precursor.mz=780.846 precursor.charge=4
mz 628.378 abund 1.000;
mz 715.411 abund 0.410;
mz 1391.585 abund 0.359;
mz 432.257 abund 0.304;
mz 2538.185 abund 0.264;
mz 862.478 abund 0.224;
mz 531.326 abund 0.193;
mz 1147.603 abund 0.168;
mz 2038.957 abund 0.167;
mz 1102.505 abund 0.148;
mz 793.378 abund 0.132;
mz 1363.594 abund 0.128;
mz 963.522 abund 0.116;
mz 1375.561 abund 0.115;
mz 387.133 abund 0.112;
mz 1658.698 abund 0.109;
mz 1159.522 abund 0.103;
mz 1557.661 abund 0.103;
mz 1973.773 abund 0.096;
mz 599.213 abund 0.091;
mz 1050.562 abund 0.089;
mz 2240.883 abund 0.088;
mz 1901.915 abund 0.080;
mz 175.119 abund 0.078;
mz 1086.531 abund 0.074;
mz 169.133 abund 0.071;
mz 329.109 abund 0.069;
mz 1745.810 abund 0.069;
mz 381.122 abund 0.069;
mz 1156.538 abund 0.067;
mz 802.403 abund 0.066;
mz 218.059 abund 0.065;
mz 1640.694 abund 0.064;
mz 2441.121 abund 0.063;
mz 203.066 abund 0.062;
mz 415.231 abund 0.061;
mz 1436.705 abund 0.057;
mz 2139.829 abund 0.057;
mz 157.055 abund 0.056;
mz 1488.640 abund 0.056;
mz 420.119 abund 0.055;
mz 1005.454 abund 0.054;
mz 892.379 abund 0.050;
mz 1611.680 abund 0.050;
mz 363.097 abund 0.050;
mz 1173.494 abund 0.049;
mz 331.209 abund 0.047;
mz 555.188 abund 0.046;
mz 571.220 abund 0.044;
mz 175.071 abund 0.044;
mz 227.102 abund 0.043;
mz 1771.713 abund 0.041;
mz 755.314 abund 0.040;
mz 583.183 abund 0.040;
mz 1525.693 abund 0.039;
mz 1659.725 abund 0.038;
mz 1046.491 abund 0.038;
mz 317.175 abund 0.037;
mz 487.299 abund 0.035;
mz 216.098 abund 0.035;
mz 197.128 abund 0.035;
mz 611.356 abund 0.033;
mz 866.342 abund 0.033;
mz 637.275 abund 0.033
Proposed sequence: SDC[Carbamidomethyl]GYPEC[Carbamidomethyl]IHRPPDC[Carbamidomethyl]EPSTFSPVTGVR
Certainty: 0.99
Modifications: carbamidomethylation on C3, carbamidomethylation on C8 and carbamidomethylation on C15
Bond coverage: 19 of 26
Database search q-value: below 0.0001
Measured neutral mass: 3119.355 Da
Order not shown by the fragments: S1-D2, C8-I9, P12-E16, G25-V26
What each peak is:
- int. PV-CO, 169.133
- a2, 175.071
- y1, 175.119
- int. PV, 197.128
- b2, 203.066
- int. C[Carbamidomethyl]G, 218.059
- int. PE, 227.102
- y3, 331.209
- b3, 363.097
- int. C[Carbamidomethyl]GY, 381.122
- int. PEC[Carbamidomethyl], 387.133
- y4-NH3, 415.231
- b4, 420.119
- y4, 432.257
- y5, 531.326
- a5, 555.188
- b5, 583.183
- int. PPDC[Carbamidomethyl]E, 599.213
- y6-NH3, 611.356
- y6, 628.378
- int. PEC[Carbamidomethyl]IH, 637.275
- y7, 715.411
- int. PEC[Carbamidomethyl]IHR, 793.378
- y8, 862.478
- y9, 963.522
- y10, 1050.562
- y11, 1147.603
- y20²⁺, 1156.538
- b11, 1375.561
- y16, 1745.810
- y17, 1901.915
- b16, 1973.773
- y18, 2038.957
- b18-H2O, 2139.829
- b19-H2O, 2240.883
- y21, 2441.121
- y22, 2538.185

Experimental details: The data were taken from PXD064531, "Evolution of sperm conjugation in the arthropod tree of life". Conditions of this sample: organism: Cuerna striata; material: spermatostyles (pooled from several males); extract: SDS-PAGE gel slice, in-gel tryptic digest; fraction: gel slice 4. Protein digestion was performed with trypsin. Instrument | Orbitrap Fusion Lumos.